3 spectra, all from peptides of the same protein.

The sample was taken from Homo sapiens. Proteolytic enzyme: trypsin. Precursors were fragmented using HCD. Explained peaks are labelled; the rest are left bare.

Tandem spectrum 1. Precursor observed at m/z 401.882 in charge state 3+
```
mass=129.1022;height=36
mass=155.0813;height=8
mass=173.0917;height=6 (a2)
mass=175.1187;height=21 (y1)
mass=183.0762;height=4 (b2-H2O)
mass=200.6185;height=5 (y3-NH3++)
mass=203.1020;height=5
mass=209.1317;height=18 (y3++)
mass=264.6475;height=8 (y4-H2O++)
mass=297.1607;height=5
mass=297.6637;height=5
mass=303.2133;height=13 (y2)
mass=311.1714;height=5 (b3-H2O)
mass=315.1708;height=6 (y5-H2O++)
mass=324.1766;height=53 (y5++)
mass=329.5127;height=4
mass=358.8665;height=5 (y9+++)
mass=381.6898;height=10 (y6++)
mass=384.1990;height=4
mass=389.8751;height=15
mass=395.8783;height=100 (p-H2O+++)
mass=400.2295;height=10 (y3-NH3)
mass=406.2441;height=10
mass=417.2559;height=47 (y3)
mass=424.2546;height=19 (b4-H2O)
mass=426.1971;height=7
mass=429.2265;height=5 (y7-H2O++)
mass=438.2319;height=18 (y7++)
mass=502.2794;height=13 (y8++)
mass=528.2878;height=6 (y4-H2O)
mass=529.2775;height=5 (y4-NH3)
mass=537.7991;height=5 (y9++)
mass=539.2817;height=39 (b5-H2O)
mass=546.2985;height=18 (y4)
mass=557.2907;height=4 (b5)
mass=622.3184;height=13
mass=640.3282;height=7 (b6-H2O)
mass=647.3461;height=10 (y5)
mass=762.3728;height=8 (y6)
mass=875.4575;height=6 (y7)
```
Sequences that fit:
* EAKLDTENKR (confident, 99%)

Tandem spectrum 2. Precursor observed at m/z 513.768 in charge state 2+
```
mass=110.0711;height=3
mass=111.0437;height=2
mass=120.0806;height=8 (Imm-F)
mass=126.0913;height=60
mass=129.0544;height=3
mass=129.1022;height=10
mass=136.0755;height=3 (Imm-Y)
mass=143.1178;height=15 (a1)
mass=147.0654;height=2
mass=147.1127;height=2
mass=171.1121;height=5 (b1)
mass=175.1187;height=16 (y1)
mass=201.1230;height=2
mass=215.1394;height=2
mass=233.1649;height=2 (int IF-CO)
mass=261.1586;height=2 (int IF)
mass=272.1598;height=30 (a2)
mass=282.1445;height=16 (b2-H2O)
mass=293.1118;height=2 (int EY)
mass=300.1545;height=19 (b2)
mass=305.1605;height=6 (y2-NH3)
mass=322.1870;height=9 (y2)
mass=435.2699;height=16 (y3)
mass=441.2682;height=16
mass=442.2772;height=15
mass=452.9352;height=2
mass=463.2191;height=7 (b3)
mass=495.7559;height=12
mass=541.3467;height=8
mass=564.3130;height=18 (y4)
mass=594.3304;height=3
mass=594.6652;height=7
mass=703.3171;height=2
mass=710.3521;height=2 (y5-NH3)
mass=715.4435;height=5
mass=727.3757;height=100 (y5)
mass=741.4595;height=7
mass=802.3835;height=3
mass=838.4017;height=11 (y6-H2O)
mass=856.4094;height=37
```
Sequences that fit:
* (ac)-KEYEIFR (confident, 99%)

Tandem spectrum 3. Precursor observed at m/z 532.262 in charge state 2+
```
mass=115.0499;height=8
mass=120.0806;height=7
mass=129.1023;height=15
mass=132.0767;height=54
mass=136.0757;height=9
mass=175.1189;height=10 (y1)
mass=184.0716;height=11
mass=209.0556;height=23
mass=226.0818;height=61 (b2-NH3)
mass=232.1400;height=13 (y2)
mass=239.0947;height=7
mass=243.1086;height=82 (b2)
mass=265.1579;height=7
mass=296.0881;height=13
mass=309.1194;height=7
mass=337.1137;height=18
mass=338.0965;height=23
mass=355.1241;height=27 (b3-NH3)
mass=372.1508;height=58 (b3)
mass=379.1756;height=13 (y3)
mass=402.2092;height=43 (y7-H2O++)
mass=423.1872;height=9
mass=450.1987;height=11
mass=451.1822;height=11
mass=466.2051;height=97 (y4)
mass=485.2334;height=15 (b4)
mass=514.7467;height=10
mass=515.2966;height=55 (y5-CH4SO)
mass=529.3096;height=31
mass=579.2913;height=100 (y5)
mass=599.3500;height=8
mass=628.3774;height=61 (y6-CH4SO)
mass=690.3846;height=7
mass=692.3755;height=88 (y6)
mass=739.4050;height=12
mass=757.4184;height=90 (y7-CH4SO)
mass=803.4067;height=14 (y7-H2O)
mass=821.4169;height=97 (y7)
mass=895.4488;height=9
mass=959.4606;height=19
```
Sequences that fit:
* NQELLSM(ox)GR (confident, 99%)

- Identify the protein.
  Nephrocystin-3 (NPHP3, Q7Z494).

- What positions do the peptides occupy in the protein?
  KEYEIFR (96-102), NQELLSMGR (106-114), EAKLDTENKR (116-125).

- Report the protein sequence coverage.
  That is 26 of 1330 residues, so 2%.